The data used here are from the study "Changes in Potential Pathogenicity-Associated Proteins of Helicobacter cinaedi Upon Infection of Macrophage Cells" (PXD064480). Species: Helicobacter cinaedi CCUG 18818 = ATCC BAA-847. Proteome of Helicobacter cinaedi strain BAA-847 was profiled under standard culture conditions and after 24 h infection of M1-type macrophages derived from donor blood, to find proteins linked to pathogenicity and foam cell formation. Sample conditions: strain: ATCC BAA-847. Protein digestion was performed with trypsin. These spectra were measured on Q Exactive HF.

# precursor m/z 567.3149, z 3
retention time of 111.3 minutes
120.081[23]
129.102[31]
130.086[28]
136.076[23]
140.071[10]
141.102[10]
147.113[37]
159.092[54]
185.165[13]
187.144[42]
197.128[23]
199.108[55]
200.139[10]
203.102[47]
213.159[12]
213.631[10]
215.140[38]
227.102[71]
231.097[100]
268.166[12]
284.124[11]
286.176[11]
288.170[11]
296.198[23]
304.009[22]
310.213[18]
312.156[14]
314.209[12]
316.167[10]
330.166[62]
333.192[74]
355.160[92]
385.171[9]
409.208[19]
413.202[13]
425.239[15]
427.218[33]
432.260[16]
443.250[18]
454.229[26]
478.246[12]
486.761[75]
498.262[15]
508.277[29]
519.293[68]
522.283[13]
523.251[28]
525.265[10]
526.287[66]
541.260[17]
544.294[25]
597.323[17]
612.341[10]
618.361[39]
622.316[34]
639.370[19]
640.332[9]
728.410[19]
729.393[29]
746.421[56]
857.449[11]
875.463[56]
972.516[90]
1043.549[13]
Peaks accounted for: y1-H2O = 129.102 | y1-NH3 = 130.086 | y1 = 147.113 | W immonium = 159.092 | internal VI-CO = 185.165 | internal IT-CO = 187.144 | internal IT-H2O = 197.128 | internal PE-CO = 199.108 | a2 = 203.102 | internal VI = 213.159 | internal IT = 215.140 | internal PE = 227.102 | b2 = 231.097 | internal TLA-H2O = 268.166 | internal TLA = 286.176 | internal VIT-H2O = 296.198 | b3-H2O = 312.156 | internal VIT = 314.209 | y2-NH3 = 316.167 | b3 = 330.166 | y2 = 333.192 | internal PEQ = 355.160 | b4-H2O = 425.239 | y3 = 432.260 | b4 = 443.250 | internal PEQV = 454.229 | y8-NH3++ = 478.246 | y8++ = 486.761 | y4 = 519.293 | y9++ = 522.283 | b5-H2O = 526.287 | internal PEQVS = 541.260 | b5 = 544.294 | y5 = 618.361 | b6-H2O = 639.370 | internal PEQVSV = 640.332 | y6-NH3 = 729.393 | y6 = 746.421 | y7-H2O = 857.449 | y7 = 875.463 | y8 = 972.516 | y9 = 1043.549
Candidates, best first: {"TEVITLAPEQVSVWK": 0.99}
Modifications: none
Precursor error: +2.1 ppm
Explained intensity: 80%
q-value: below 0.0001
Measured neutral mass: 1698.923 Da